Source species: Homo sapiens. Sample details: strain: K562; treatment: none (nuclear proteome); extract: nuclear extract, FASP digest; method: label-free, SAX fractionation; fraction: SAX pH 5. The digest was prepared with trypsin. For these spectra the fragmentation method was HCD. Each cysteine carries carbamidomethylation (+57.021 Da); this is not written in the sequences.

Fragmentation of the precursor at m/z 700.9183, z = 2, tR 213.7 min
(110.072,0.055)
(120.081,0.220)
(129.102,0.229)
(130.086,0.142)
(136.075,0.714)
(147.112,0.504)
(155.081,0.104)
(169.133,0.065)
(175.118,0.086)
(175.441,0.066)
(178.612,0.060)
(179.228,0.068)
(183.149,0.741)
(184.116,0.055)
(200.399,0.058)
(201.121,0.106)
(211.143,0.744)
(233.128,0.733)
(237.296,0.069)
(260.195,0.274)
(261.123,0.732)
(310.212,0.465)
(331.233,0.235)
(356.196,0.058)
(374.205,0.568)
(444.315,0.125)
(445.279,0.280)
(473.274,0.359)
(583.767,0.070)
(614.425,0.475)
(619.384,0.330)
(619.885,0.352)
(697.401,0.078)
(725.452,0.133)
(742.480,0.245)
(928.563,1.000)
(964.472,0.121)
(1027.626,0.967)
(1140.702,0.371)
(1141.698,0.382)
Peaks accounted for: y(8) at 928.563; y(9) at 1027.626; int PI at 211.143; int PI-CO at 183.149; a(2) at 233.128; b(2) at 261.123; Imm-Y at 136.075; b(3) at 374.205; y(1) at 147.112; y(6) at 614.425; int PIV at 310.212; y(10) iso1 at 1141.698; y(10) at 1140.702; b(4) at 473.274; y(11)++ iso1 at 619.885; y(11)++ at 619.384; a(4) at 445.279; y(2) at 260.195; y(7) at 742.480; y(3) at 331.233; y(1)-H2O at 129.102; y(1)-NH3 at 130.086; y(7)-NH3 at 725.452; y(4) at 444.315; b(3)-H2O at 356.196
Interpretation: YPIVWQGLLALK
Assignment confidence: high, 99%
Also possible: none
Formula: C70H109N15O15
Calculated mass: 1399.8228 Da
Error: -0.5 ppm
Intensity explained: 90%
Bond coverage: 10 of 11
Taxon: Homo sapiens
Order not fixed by the main ion series: G7-L8